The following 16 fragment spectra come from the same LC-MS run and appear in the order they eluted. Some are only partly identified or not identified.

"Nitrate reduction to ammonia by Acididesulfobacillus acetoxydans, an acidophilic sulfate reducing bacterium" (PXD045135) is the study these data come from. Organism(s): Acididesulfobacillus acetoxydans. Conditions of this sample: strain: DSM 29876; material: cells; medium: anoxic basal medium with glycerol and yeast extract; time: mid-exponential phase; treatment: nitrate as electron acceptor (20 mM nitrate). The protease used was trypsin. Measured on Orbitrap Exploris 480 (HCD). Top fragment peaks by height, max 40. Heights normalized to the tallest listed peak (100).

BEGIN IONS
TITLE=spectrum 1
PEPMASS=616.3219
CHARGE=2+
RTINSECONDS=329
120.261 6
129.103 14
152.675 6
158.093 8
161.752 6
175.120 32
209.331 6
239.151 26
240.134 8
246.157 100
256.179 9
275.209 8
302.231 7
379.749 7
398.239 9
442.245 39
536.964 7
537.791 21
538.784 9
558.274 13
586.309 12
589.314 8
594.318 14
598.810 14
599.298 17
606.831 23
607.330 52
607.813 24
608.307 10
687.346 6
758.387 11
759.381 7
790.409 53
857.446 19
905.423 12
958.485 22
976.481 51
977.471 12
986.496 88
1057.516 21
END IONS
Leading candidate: VRADSTGAVEAR
Probability correct: 0.90
Could also be: none
Mass error: -2.0 ppm; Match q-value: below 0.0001; Organism: Acididesulfobacillus acetoxydans; Residues whose order the peaks leave open: V1-R2, S5-G7
Marked peaks: 158.093 is y1-NH3; 175.120 is y1; 239.151 is b2-NH3; 246.157 is y2; 256.179 is b2; 442.245 is b4; 558.274 is y11-NH3(2+); 607.330 is precursor-H2O(2+); 607.813 is precursor-NH3(2+); 687.346 is b7; 758.387 is b8; 790.409 is y8; 857.446 is b9; 905.423 is y9; 976.481 is y10; 986.496 is b10; 1057.516 is b11

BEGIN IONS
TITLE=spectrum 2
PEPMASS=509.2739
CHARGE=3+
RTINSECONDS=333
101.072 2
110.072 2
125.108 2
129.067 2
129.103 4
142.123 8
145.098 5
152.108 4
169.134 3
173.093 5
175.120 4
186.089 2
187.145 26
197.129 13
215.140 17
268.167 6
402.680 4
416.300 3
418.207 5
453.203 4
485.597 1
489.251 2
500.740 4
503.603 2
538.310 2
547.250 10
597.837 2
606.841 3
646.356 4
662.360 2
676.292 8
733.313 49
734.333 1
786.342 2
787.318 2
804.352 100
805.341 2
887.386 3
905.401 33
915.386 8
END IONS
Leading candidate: ANQHTLSKDDLRK
Probability correct: 0.90
Could also be: none
Mass error: -0.6 ppm; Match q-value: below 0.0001; Organism: Acididesulfobacillus acetoxydans; Residues whose order the peaks leave open: T5-K8, R12-K13
Marked peaks: 101.072 is Imm-Q; 110.072 is Imm-H; 129.103 is y1-H2O; 152.108 is y2(2+); 186.089 is b2; 416.300 is y3; 485.597 is y12(3+); 489.251 is b9-H2O(2+); 503.603 is precursor-NH3(3+); 538.310 is y9(2+); 547.250 is b10-NH3(2+); 597.837 is y10-H2O(2+); 606.841 is y10(2+); 646.356 is y5; 662.360 is y11-NH3(2+)
Likely co-fragmented peptide: LTAGEENER (2+), giving 175.120 is y1; 215.140 is b2; 418.207 is y3; 676.292 is y5; 733.313 is y6; 804.352 is y7; 905.401 is y8

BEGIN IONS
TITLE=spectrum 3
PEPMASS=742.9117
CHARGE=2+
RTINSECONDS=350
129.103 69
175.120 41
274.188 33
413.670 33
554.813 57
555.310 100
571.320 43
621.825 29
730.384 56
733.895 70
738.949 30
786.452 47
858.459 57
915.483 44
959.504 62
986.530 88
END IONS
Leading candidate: EGIAKAESKPAEVR
Probability correct: 0.90
Could also be: none
Mass error: +6.3 ppm; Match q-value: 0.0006; Residues whose order the peaks leave open: E1-K5, S8-K9, P10-E12
Marked peaks: 175.120 is y1; 274.188 is y2; 571.320 is y5; 733.895 is precursor-H2O(2+); 786.452 is y7; 915.483 is y8; 986.530 is y9

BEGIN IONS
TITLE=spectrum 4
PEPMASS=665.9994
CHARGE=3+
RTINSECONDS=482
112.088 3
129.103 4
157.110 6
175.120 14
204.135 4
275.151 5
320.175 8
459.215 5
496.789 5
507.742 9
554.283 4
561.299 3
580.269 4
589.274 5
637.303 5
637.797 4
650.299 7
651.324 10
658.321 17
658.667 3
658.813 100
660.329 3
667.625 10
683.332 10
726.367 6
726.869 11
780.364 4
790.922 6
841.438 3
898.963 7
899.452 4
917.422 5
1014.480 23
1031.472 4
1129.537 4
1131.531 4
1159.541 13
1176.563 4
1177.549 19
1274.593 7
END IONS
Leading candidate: AEDTKSEQDKYLRQER
Probability correct: 0.60
Could also be: none
Marked peaks: 112.088 is Imm-R-NH3; 157.110 is y1-H2O; 175.120 is y1; 496.789 is y7(2+); 660.329 is precursor-NH3(3+); 726.367 is y11(2+)

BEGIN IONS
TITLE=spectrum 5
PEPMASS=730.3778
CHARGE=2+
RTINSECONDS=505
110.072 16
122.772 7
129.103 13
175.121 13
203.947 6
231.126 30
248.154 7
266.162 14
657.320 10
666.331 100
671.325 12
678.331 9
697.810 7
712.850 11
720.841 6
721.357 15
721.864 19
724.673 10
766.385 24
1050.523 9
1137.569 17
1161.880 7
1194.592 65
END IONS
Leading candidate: KHGSGNIGTTNAFR
Probability correct: 0.90
Could also be: none
Mass error: +5.7 ppm; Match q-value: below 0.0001; Organism: Acididesulfobacillus acetoxydans; Residues whose order the peaks leave open: G5-I7, G8-F13
Marked peaks: 110.072 is Imm-H; 175.121 is y1; 248.154 is b2-H2O; 266.162 is b2; 657.320 is y13-H2O(2+); 666.331 is y13(2+); 721.864 is precursor-NH3(2+); 766.385 is y7; 1050.523 is y10; 1137.569 is y11; 1194.592 is y12

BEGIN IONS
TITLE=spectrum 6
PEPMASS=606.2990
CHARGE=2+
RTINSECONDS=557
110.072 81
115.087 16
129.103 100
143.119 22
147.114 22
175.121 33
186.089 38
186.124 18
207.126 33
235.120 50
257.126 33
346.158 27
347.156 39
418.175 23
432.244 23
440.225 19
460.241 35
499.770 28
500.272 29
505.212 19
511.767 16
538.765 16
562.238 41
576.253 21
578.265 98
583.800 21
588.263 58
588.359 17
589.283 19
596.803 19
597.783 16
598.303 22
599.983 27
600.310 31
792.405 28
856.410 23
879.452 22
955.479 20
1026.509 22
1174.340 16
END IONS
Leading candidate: GQAVVM(+15.99)NTYGR
Probability correct: 0.90
Could also be: none
Mass error: +5.8 ppm; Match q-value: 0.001; Organism: Acididesulfobacillus acetoxydans; Residues whose order the peaks leave open: G1-Q2, V5-G10
Marked peaks: 175.121 is y1; 186.089 is b2; 257.126 is b3; 597.783 is precursor-NH3(2+); 792.405 is y7-CH4SO; 856.410 is y7; 955.479 is y8; 1026.509 is y9

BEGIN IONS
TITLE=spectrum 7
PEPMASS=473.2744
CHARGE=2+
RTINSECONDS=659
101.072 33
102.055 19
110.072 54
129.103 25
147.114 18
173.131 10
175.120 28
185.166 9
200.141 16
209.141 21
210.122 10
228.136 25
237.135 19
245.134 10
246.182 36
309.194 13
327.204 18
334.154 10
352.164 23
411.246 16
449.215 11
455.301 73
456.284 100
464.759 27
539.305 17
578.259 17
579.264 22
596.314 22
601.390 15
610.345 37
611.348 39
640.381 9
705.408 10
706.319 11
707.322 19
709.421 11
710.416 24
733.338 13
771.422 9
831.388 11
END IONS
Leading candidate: RLQELMR
Probability correct: 0.45
Could also be: none
Marked peaks: 101.072 is Imm-Q; 102.055 is Imm-E; 175.120 is y1; 464.759 is precursor-NH3(2+); 640.381 is b5; 771.422 is b6
Likely co-fragmented peptide: HVDPEQVAQHVR (3+), giving 237.135 is b2; 352.164 is b3; 411.246 is y3; 449.215 is b4; 539.305 is y4; 578.259 is b5; 610.345 is y5; 706.319 is b6

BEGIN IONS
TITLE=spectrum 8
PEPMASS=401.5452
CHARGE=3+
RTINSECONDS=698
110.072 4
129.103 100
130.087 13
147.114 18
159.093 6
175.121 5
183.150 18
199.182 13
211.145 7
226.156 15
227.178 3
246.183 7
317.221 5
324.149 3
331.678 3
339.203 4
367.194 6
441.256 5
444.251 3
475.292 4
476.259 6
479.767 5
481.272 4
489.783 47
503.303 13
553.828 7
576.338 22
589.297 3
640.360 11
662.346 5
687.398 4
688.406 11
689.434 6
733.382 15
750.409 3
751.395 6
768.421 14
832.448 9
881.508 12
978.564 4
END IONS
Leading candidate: IWADKEDVAR
Probability correct: 0.60
Could also be: none
Marked peaks: 159.093 is Imm-W; 175.121 is y1; 589.297 is y5

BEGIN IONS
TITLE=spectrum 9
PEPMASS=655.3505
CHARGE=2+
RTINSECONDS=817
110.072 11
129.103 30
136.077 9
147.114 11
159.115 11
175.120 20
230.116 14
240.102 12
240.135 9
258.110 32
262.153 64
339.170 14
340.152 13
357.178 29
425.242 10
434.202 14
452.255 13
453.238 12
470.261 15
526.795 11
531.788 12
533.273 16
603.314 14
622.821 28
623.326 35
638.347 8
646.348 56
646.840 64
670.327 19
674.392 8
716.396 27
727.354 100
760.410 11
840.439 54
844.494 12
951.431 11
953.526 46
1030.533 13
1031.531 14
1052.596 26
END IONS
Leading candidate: QEVLIGHVGDSR
Probability correct: 0.99
Could also be: none
Mass error: +6.0 ppm; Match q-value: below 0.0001; Organism: Acididesulfobacillus acetoxydans; Residues whose order the peaks leave open: Q1-E2, G9-D10
Marked peaks: 110.072 is Imm-H; 175.120 is y1; 230.116 is a2; 240.102 is b2-H2O; 258.110 is b2; 262.153 is y2; 339.170 is b3-H2O; 340.152 is b3-NH3; 357.178 is b3; 434.202 is y4; 452.255 is b4-H2O; 453.238 is b4-NH3; 470.261 is b4; 526.795 is y10(2+); 533.273 is y5; 646.348 is precursor-H2O(2+); 646.840 is precursor-NH3(2+); 670.327 is y6; 727.354 is y7; 760.410 is b7-NH3; 840.439 is y8; 953.526 is y9; 1030.533 is b10-H2O; 1031.531 is b10-NH3; 1052.596 is y10

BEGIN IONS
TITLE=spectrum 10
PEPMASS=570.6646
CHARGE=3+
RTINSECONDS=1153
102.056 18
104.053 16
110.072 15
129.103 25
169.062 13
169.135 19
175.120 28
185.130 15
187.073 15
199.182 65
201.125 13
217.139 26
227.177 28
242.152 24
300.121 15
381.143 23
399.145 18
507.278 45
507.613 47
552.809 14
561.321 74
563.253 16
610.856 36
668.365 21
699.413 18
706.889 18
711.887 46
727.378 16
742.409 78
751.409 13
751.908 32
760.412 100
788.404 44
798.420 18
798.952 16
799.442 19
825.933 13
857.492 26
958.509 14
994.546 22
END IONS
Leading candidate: LLAAAIYHGTPIGEKR
Probability correct: 0.90
Could also be: none
Mass error: +5.6 ppm; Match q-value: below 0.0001; Organism: Acididesulfobacillus acetoxydans; Residues whose order the peaks leave open: A4-Y7, G9-T10, P11-K15
Marked peaks: 102.056 is Imm-E; 110.072 is Imm-H; 175.120 is y1; 199.182 is a2; 227.177 is b2; 699.413 is y6; 706.889 is y13(2+); 742.409 is y14(2+); 798.952 is y15(2+); 857.492 is y8; 994.546 is y9

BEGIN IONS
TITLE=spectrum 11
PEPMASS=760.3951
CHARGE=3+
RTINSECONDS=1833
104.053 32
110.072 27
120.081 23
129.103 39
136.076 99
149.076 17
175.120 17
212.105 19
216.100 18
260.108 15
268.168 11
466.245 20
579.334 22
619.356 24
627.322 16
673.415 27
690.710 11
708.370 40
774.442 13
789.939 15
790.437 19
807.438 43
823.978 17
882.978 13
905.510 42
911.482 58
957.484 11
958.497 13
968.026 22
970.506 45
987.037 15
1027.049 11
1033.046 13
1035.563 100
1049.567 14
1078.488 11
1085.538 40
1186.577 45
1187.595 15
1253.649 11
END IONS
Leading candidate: NTELGGEGSTGVDYLRTLAVAR
Probability correct: 0.90
Could also be: none
Mass error: +3.6 ppm; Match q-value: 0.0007; Organism: Acididesulfobacillus acetoxydans; Residues whose order the peaks leave open: N1-T2, G6-E7, G8-A21
Marked peaks: 136.076 is Imm-Y; 175.120 is y1; 216.100 is b2; 789.939 is y15(2+); 790.437 is y15(2+)+i; 882.978 is y17(2+); 911.482 is y18(2+); 968.026 is y19(2+)
Likely co-fragmented peptide: LGYTDYVELGYAR (2+), giving 466.245 is y4; 708.370 is y6; 807.438 is y7; 970.506 is y8; 1085.538 is y9; 1186.577 is y10

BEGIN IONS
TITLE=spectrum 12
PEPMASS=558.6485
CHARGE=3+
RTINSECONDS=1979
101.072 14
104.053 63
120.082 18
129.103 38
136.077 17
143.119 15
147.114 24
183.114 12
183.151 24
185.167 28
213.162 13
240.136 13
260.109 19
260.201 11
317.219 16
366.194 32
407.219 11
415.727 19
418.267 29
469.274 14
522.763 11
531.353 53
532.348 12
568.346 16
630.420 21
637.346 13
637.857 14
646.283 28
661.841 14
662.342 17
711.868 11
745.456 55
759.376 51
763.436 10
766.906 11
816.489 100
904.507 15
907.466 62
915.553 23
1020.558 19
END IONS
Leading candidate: MQEKEIVADVLTGLK
Probability correct: 0.99
Could also be: none
Mass error: +10.0 ppm; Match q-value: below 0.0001; Organism: Acididesulfobacillus acetoxydans; Residues whose order the peaks leave open: M1-Q2, E3-E5
Marked peaks: 101.072 is Imm-Q; 104.053 is Imm-M; 129.103 is y1-H2O; 147.114 is y1; 185.167 is int. IV-CO; 213.162 is int. IV; 260.109 is b2; 260.201 is y2; 317.219 is y3; 418.267 is y4; 522.763 is b9(2+); 531.353 is y5; 630.420 is y6; 646.283 is b5; 745.456 is y7; 759.376 is b6; 763.436 is y14-NH3(2+); 816.489 is y8; 915.553 is y9

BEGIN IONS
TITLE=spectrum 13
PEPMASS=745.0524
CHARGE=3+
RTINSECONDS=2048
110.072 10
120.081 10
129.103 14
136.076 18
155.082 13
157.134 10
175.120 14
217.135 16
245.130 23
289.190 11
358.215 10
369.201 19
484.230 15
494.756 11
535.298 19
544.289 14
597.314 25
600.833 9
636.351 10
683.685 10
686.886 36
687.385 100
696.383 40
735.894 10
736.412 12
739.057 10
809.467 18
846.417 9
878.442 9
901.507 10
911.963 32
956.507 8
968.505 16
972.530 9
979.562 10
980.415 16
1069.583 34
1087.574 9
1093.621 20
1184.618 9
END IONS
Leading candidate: LAPFLTYDQDPYIVIDHGR
Probability correct: 0.99
Could also be: none
Mass error: +6.2 ppm; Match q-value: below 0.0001; Organism: Acididesulfobacillus acetoxydans; Residues whose order the peaks leave open: L1-L5, T6-Q9, H17-G18
Marked peaks: 110.072 is Imm-H; 120.081 is Imm-F; 136.076 is Imm-Y; 157.134 is a2; 175.120 is y1; 358.215 is int. PFL; 369.201 is y3; 484.230 is y4; 535.298 is y9(2+); 597.314 is y5; 696.383 is y6; 739.057 is precursor-H2O(3+); 809.467 is y7; 846.417 is y14(2+); 972.530 is y8; 1069.583 is y9; 1184.618 is y10

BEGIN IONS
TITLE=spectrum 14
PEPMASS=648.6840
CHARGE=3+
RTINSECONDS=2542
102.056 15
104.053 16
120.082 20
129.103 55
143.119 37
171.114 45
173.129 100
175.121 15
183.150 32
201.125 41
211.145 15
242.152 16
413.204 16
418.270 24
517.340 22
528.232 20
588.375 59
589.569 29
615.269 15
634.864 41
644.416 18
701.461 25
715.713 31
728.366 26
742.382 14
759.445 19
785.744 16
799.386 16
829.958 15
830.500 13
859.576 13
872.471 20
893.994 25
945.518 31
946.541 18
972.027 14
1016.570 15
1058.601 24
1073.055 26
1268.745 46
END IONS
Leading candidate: TVPDSLDSLADEIAVTGLK
Probability correct: 0.99
Could also be: none
Mass error: +10.4 ppm; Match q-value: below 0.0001; Organism: Acididesulfobacillus acetoxydans; Residues whose order the peaks leave open: T1-V2, P3-D4, S5-L9, T16-K19
Marked peaks: 102.056 is Imm-E; 129.103 is y1-H2O; 173.129 is a2; 201.125 is b2; 413.204 is b4; 418.270 is y4; 517.340 is y5; 528.232 is int. PDSLD; 588.375 is y6; 615.269 is int. PDSLDS; 701.461 is y7; 830.500 is y8; 872.471 is y17(2+); 945.518 is y9; 1016.570 is y10

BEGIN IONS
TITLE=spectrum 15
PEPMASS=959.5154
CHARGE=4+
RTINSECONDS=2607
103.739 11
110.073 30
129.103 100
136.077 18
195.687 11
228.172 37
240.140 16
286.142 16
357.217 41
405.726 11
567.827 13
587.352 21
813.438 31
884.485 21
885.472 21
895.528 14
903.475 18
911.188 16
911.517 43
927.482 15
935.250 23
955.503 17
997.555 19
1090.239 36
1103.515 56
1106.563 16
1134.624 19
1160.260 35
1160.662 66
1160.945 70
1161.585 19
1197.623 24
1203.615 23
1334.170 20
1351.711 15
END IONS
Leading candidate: VKEPLPQEYQYFKEGQVLFTYLHLAPEPELTK
Probability correct: 0.60
Could also be: none
Marked peaks: 110.073 is Imm-H; 129.103 is y1-H2O; 136.077 is Imm-Y; 228.172 is b2; 357.217 is b3; 567.827 is y10(2+); 587.352 is y5; 813.438 is y7; 884.485 is y8; 997.555 is y9; 1090.239 is y27(3+); 1134.624 is y10; 1160.260 is y29(3+)

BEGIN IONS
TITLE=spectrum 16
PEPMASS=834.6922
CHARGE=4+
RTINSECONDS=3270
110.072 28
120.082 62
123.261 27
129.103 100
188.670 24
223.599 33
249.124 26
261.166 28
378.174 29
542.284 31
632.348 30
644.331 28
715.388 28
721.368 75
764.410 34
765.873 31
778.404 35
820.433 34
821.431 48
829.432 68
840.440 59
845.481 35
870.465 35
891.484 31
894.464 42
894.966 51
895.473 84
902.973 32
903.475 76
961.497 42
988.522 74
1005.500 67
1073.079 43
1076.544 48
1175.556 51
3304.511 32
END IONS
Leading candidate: EM(+15.99)VKGDLAEALKGADIFIGVSVANAVTQDMVK
Probability correct: 0.60
Could also be: none
Marked peaks: 120.082 is Imm-F; 129.103 is y1-H2O; 715.388 is b14(2+); 721.368 is y6; 820.433 is y7; 829.432 is b16(2+); 891.484 is y8; 894.464 is b17-NH3(2+); 894.966 is b17-NH3(2+)+i; 895.473 is b17-NH3(2+)+2i; 902.973 is b17(2+); 1005.500 is y9; 1073.079 is y21-H2O(2+); 1076.544 is y10